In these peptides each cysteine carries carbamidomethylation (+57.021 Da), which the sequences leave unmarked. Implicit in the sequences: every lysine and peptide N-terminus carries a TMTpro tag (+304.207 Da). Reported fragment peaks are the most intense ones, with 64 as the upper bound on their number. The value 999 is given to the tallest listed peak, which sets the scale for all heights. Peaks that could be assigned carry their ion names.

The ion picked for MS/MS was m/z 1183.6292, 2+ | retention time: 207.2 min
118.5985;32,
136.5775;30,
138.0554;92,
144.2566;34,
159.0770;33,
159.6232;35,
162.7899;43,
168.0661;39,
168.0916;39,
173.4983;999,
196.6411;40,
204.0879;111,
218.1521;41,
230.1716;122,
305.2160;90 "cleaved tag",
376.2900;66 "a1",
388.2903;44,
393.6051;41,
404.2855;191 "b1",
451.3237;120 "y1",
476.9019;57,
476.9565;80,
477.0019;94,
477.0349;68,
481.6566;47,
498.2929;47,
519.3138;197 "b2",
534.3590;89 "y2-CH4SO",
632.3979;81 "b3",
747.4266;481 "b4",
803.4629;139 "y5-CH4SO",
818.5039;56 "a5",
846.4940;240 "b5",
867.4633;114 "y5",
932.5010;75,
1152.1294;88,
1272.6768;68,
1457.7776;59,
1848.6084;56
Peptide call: VDIDVPDVNVEGPDM[+15.9949]K
Assignment confidence: high
PTMs: oxidation on M15; Intensity explained: 43%; Bonds covered: 7 of 15; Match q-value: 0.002; Observed mass: 2365.244 Da; Order not fixed by the main ion series: P6-E11, G12-M15

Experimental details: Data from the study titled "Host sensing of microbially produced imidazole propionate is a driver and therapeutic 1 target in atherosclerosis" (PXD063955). The sample was taken from Mus musculus. Proteolysis: trypsin. MS/MS on Orbitrap Fusion, fragmentation by HCD.